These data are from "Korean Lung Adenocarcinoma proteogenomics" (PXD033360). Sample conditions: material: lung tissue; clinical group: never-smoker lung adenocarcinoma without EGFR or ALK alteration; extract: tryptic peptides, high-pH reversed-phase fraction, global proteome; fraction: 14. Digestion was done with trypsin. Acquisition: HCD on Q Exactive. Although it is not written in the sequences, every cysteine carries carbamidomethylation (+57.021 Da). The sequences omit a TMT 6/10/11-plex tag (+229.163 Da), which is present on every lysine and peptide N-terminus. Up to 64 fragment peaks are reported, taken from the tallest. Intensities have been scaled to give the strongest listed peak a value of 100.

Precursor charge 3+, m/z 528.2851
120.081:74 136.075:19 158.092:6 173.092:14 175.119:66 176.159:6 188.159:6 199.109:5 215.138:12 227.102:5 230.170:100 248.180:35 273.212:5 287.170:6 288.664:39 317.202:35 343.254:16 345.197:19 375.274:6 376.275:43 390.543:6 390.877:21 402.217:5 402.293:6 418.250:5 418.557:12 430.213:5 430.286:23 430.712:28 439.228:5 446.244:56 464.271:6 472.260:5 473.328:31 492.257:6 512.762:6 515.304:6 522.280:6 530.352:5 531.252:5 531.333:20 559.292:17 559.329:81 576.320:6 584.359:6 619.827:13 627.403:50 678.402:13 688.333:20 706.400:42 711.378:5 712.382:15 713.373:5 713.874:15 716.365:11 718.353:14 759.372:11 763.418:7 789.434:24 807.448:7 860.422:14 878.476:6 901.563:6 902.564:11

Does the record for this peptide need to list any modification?
No modification to report.

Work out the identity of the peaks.
175.119 y1 +R, 576.320 y5, 288.664 y5++, 439.228 y8++ +TAE, 512.762 y9++ +F, 619.827 y11++ +TL, 345.197 b1 +D, 446.244 b2 +T, 559.329 b3 +L, 706.400 b4 +F, 807.448 b5 +T, 878.476 b6 +A, 158.092 y1-NH3, 472.260 y4-NH3, 559.292 y5-NH3, 688.333 y6-NH3, 759.372 y7-NH3, 860.422 y8-NH3, 430.712 y8-NH3++, 789.434 b5-H2O, 317.202 a1, 418.250 a2, 531.333 a3, 678.402 a4, 522.280 p-H2O+++, 173.092 TA internal, 215.138 TL internal, 120.081 imm F, 230.170 whole tag

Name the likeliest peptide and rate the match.
DTLFTAESGTRR, very high, 99%